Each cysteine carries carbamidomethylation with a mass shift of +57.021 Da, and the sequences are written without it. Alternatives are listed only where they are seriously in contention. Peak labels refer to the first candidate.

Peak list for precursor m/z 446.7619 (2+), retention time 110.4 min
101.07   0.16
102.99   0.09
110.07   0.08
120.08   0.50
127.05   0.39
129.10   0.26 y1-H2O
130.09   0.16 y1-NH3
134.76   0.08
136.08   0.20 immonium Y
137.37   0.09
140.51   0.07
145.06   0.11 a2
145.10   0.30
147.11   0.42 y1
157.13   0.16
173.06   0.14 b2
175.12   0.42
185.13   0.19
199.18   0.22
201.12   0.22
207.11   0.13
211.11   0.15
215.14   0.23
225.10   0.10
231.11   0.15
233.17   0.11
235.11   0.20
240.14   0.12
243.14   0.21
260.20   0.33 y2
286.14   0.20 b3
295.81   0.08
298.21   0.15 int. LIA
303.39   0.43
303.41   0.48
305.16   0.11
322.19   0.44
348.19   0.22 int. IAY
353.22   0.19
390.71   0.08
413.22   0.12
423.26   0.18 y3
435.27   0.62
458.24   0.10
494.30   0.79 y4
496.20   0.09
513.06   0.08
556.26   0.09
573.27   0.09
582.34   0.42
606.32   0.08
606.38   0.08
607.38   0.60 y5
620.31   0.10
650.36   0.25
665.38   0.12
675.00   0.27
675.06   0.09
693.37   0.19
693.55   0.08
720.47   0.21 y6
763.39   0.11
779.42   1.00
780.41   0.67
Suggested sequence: GDLIAYLK, 99%
Modified residues: none | Error: +3.0 ppm | Matched intensity: 27% | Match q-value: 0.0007 | From protein: Cytochrome c-2 (Cyt-c-p, P84029) | Residues: 97-104

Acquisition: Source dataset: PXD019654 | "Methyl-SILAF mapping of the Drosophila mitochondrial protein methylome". The analysed material came from Drosophila melanogaster. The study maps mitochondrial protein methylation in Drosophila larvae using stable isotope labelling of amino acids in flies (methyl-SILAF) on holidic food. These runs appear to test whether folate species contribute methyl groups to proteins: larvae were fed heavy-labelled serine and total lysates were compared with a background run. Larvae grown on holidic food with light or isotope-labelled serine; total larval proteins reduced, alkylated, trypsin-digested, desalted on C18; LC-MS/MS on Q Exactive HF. Enzyme used for proteolysis: trypsin. The method of fragmentation was HCD.